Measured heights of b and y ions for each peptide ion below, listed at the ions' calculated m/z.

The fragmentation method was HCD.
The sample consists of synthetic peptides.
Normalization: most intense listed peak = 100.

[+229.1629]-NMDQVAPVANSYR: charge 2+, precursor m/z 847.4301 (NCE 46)
> 590.281	100.0 = b3
> 718.339	94.0 = b4
> 344.213	52.0 = b1
> 175.119	45.0 = y1
> 475.254	26.0 = b2
> 817.408	23.0 = b5
> 888.445	17.0 = b6
> 338.182	10.0 = y2
> 806.416	10.0 = y7
> 1104.580	9.0 = y10
> 425.214	8.0 = y3
> 877.453	7.0 = y8
> 610.294	6.0 = y5
> 539.257	4.0 = y4
> 976.521	3.0 = y9
> 709.363	2.0 = y6

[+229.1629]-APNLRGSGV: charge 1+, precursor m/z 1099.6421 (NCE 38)
> 301.207	100.0 = b1
> 512.303	44.0 = b3
> 799.442	31.0 = y8
> 625.387	29.0 = b4
> 781.488	28.0 = b5
> 475.262	14.0 = y5
> 588.346	13.0 = y6
> 398.260	9.0 = b2
> 982.563	8.0 = b8

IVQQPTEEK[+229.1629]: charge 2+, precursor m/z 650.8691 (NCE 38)
> 832.461	100.0 = y5
> 376.276	21.0 = y1
> 505.318	21.0 = y2
> 341.218	17.0 = b3
> 735.409	15.0 = y4
> 213.160	12.0 = b2
> 634.361	12.0 = y3
> 416.734	9.0 = y5^2+
> 960.520	7.0 = y6
> 469.277	2.0 = b4
> 1088.578	2.0 = y7